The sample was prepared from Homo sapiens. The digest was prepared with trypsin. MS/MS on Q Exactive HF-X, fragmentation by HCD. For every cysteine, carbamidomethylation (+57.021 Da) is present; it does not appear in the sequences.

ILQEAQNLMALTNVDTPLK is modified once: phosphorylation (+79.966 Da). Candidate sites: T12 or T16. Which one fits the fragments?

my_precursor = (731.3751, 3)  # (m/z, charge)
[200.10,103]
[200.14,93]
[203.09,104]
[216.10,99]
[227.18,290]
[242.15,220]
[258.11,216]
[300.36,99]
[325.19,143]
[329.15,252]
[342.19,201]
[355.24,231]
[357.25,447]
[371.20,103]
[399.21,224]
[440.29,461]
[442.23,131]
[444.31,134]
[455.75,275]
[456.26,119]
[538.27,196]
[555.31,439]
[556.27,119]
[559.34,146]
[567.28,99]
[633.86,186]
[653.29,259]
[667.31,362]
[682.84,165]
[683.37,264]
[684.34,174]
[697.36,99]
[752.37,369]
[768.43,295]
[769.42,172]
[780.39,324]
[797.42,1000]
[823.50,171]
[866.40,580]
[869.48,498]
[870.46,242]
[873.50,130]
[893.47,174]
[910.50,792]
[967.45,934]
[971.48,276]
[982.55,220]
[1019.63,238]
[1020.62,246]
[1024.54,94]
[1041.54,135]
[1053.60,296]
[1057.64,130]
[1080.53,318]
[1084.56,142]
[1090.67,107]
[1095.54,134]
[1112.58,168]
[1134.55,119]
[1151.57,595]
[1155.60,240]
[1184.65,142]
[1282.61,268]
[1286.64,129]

Judged by y5 at 653.29, y6 at 752.37 and y7 at 866.40, the fit is to T16 and not to T12. The site is T16: ILQEAQNLMALTNVDT(ph)PLK.

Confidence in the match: high
Assigned peaks:
357.25,y3
653.29,y5
752.37,y6
866.40,y7
967.45,y8
1080.53,y9
1151.57,y10
1282.61,y11
227.18,b2
355.24,b3
555.31,b5
683.37,b6
797.42,b7
910.50,b8
1041.54,b9
1112.58,b10
440.29,y4-H3PO4
768.43,y7-H3PO4
869.48,y8-H3PO4
982.55,y9-H3PO4
1053.60,y10-H3PO4
1134.55,y10-NH3
567.28,y10-H2O(2+)
1184.65,y11-H3PO4
870.46,y16-H3PO4(2+)
780.39,b7-NH3
893.47,b8-NH3
1095.54,b10-NH3
769.42,a7
200.10,int AQ
203.09,int MA
216.10,int TN
242.15,int LQ
258.11,int QE
329.15,int QEA
442.23,int LQEA